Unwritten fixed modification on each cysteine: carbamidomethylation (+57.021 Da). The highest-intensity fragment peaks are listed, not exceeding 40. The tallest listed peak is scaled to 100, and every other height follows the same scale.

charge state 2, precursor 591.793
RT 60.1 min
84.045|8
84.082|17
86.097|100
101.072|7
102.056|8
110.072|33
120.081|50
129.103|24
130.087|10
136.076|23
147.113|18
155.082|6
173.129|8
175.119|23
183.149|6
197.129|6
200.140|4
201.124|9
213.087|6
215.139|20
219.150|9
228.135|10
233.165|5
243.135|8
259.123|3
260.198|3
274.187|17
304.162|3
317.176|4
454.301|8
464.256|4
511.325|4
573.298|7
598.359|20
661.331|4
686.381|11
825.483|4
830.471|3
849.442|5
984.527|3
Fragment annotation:
- y1+, 175.119
- y2+, 274.187
- y5+, 573.298
- y6+, 686.381
- y7+, 849.442
- int. LS-CO, 173.129
- int. LS, 201.124
- int. PD, 213.087
- imm. L/I, 86.097
- imm. F, 120.081
- imm. Y, 136.076
Peptide call: DAFYLSPDVR - 0.99
Elemental formula: C54H79N13O17; Theoretical neutral mass: 1181.5717 Da; Backbone bonds with an ion: 5 of 9; Observed mass: 1181.571 Da
Probably mixed in: EILNISGPPLK, charge 2, m/z 590.85; its peaks: y1+ 147.113, b2+ 243.135, y2+ 260.198, y4+ 454.301, y5+ 511.325, y6+ 598.359, y8+ 825.483

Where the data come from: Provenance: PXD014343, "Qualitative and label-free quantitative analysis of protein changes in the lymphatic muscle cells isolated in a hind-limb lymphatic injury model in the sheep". Organism(s): Ovis aries. Sample conditions: material: primary lymphatic muscle cells (cultured); medium: DMEM high glucose with 10% fetal bovine serum; pooling: cells pooled from three sheep by leg of origin. The enzyme used for digestion was trypsin. Instrument used: Q Exactive.